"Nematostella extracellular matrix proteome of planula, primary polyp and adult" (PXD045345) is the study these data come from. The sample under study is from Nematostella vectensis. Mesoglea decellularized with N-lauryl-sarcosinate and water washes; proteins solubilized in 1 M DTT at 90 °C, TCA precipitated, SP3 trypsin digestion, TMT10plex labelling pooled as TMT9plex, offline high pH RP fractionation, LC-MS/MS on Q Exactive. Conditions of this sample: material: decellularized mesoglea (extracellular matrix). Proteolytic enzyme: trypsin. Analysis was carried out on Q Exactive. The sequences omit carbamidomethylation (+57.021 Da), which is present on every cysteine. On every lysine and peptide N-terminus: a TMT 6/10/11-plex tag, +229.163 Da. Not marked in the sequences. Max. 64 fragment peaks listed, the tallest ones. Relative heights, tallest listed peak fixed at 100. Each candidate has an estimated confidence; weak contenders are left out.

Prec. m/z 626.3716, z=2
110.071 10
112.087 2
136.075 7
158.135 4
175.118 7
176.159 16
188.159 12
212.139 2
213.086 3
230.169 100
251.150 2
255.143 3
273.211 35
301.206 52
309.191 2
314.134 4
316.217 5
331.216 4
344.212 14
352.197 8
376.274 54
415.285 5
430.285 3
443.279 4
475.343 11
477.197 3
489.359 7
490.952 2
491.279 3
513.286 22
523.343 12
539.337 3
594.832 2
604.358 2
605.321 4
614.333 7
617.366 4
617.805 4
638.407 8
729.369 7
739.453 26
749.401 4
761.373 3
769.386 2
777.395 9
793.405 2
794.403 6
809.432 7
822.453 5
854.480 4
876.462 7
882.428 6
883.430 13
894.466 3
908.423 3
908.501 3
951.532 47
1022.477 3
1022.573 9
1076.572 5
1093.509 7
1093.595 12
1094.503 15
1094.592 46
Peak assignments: 376.274 is y1, 475.343 is y2, 638.407 is y3, 739.453 is y4, 854.480 is y5, 951.532 is y6, 301.206 is b1, 513.286 is b3, 614.333 is b4, 777.395 is b5, 876.462 is b6, 273.211 is a1, 749.401 is a5, 617.366 is precursor-18^2, 213.086 is int(PD), 314.134 is int(PDT), 477.197 is int(PDTY), 136.075 is imm. Y, 230.169 is tag ion
Candidate peptides:
- APDTYVK | secure, 99%
Chemical formula: C52[13C]8H96N10[15N]2O16; Monoisotopic mass: 1250.7276 Da; Precursor error: +0.8 ppm; Protein: C2 domain-containing protein (NEMVEDRAFT_v1g166469, A7S4W3); Position in protein: 204-210; Protein's organism: Nematostella vectensis; Order not fixed by the main ion series: none